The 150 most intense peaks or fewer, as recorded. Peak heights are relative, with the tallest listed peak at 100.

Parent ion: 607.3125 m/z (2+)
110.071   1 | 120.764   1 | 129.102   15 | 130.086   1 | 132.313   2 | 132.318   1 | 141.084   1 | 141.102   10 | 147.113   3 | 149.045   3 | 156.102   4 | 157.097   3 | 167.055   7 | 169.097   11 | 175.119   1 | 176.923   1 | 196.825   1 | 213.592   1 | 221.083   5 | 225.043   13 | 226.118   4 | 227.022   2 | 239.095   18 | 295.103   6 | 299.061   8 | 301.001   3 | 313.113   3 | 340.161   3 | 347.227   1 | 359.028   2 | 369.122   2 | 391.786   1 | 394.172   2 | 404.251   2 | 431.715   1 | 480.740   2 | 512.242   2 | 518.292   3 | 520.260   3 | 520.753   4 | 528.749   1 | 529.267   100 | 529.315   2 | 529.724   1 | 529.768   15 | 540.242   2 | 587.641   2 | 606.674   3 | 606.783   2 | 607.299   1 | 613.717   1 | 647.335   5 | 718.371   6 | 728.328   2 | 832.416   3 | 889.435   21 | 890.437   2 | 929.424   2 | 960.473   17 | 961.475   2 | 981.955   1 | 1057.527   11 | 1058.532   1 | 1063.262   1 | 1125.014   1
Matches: {"GVPAGNAENGK[Lactyl]K": "strong, 90%"}
Modified residues: lactylation on K11
Chemical formula: C50H84N16O19
Theoretical neutral mass: 1212.6099 Da
Precursor error: +0.5 ppm
Share of listed intensity explained: 69%
Bonds covered: 10 of 11
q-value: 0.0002
Measured neutral mass: 1212.610 Da
Stretches of unproven order: G1-V2
Peak labels:
129.102 → a_2
130.086 → y_1-NH3
141.102 → internal PA-CO
147.113 → y_1
157.097 → b_2
169.097 → internal PA
226.118 → internal PAG
340.161 → internal PAGN
347.227 → y_2
404.251 → y_3
480.740 → y_9++
518.292 → y_4
520.260 → y_10-H2O++
520.753 → y_10-NH3++
529.267 → y_10++
529.768 → y_10++ M+1
540.242 → internal PAGNAE
647.335 → y_5
718.371 → y_6
832.416 → y_7
889.435 → y_8
890.437 → y_8 M+1
960.473 → y_9
961.475 → y_9 M+1
1057.527 → y_10
1058.532 → y_10 M+1

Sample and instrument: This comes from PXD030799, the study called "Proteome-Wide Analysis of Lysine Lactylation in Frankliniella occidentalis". Sample from Frankliniella sp. BIOUG14947-G11. Experimental condition: material: whole insect; extract: anti-lactyllysine immunoaffinity enrichment. Digestion was done with trypsin. The mass spectrometer used was Q Exactive HF, with HCD as the fragmentation method.